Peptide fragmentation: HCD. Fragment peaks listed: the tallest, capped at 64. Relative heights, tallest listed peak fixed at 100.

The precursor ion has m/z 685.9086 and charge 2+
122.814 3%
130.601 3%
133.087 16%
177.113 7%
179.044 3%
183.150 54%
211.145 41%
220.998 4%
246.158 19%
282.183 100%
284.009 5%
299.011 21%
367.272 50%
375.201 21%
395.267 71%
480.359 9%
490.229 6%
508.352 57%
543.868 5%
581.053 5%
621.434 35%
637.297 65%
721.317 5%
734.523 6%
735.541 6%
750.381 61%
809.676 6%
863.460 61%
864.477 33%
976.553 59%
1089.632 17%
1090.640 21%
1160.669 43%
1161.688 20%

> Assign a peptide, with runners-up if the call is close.
  PLAILILFDEAR (0.99)

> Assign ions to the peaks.
282.183: b3
395.267: b4
637.297: y5
863.460: y7
750.381: y6
976.553: y8
508.352: b5
183.150: a2
367.272: a4
1160.669: y10
211.145: b2
621.434: b6
1090.640: y9 M+1
375.201: y3
246.158: y2
1089.632: y9
480.359: a5
734.523: b7
490.229: y4

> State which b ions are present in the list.
b2, b3, b4, b5, b6 and b7.

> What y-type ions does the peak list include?
y2, y3, y4, y5, y6, y7, y8, y9 and y10.

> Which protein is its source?
Krev interaction trapped protein 1 (KRIT1, O00522), residues 525 to 536.

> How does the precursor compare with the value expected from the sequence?
The calculated m/z is 685.9057, so the error is +4.2 ppm.